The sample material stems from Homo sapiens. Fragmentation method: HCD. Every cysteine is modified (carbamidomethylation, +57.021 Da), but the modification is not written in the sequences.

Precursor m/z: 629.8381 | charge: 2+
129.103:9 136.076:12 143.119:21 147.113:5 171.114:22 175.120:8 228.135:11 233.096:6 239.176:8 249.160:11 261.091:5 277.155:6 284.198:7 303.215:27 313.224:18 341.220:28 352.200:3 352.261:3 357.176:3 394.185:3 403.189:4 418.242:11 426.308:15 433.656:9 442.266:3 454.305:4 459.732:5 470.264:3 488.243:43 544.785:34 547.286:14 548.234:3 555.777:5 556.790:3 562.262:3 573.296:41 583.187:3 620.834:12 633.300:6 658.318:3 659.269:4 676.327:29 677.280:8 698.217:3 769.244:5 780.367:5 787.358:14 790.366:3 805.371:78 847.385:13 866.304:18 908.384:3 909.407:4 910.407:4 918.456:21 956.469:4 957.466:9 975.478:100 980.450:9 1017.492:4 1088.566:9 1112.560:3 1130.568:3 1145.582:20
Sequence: IGIGIEEEDRK
How sure: high
PTMs: none | Calculated monoisotopic mass: 1257.6565 Da | Share of listed intensity explained: 77% | Bond coverage: 10 of 10 | Protein: Pre-mRNA-processing factor 6 (PRPF6, O94906) | Species: Homo sapiens | Observed mass: 1257.662 Da | Stretches of unproven order: none
Labelled peaks: [(129.103, "y1-18"), (143.119, "a2"), (147.113, "y1"), (171.114, "b2"), (228.135, "GIG internal"), (284.198, "b3"), (303.215, "y2"), (313.224, "a4"), (341.220, "b4"), (394.185, "y6-18^2+"), (403.189, "y6^2+"), (418.242, "y3"), (426.308, "a5"), (454.305, "b5"), (459.732, "y7^2+"), (488.243, "y8^2+"), (544.785, "y9^2+"), (547.286, "y4"), (556.790, "b10^2+"), (573.296, "y10^2+"), (620.834, "precursor-18^2+"), (658.318, "y5-18"), (676.327, "y5"), (787.358, "y6-18"), (805.371, "y6"), (918.456, "y7"), (956.469, "b9"), (957.466, "y8-18"), (975.478, "y8"), (1088.566, "y9"), (1112.560, "b10"), (1145.582, "y10")]